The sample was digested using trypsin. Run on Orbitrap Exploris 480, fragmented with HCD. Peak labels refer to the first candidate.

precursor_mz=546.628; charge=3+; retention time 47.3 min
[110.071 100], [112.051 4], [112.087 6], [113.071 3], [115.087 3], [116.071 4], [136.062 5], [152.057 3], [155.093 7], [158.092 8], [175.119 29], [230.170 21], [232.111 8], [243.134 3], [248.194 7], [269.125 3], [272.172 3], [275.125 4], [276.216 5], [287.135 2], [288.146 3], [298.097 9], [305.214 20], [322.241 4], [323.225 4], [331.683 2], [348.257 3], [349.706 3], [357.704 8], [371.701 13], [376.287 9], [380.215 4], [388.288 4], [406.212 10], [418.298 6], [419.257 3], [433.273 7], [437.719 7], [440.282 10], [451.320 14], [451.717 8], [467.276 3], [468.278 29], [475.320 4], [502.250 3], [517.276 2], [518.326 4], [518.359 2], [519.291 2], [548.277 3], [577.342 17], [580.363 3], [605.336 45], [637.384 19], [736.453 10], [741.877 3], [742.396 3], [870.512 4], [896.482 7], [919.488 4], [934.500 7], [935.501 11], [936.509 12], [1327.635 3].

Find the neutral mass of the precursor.
The value is 1636.862 Da, the product of (m/z − 1.00728) and 3.

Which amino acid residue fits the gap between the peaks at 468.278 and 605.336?
The separation is 137.058, consistent with histidine (H) at residue mass 137.059.

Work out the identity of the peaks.
y1 = 451.320, y2 = 580.363, y3 = 637.384, y4 = 736.453, y5 = 896.482, y6^2 = 517.276, b1 = 468.278, b2 = 605.336, b3 = 742.396, b3^2 = 371.701, b4^2 = 451.717, a1 = 440.282, a2 = 577.342, int. HH = 275.125, int. HC(cam) = 298.097, imm H = 110.071, intact tag = 305.214

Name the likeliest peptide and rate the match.
(tmtpro)-YHHC(cam)VGEK(tmtpro) (secure)

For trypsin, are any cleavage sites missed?
Zero.

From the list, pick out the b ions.
b1, b2, b3 and b4.

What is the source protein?
5'(3')-deoxyribonucleotidase, cytosolic type (NT5C, Q8TCD5), residues 105 to 112.